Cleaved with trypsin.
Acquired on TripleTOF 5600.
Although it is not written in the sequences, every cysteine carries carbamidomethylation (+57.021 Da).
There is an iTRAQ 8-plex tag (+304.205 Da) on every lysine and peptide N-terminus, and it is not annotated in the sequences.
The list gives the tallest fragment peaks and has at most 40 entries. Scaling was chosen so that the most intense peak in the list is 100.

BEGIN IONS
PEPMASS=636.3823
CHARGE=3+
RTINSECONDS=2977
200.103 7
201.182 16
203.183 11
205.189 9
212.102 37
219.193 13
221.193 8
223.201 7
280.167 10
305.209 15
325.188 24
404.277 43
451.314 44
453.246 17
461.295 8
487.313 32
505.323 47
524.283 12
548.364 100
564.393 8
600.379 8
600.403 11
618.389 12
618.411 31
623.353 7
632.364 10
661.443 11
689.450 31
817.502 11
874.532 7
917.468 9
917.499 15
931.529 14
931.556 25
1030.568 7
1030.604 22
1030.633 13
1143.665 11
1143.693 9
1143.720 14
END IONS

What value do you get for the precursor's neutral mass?
1906.125 Da [(m/z − 1.00728) × 3].

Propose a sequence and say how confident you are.
1) AQQLDGLLEALK | 99%

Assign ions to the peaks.
451.31 -> y1, 564.39 -> y2, 632.36 -> b3, 917.50 -> b6, 1030.57 -> b7, 1143.67 -> b8, 618.41 -> y3-NH3, 487.31 -> y6-NH3++, 1030.63 -> y7-NH3, 305.21 -> whole tag

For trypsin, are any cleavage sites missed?
Missed cleavages: none.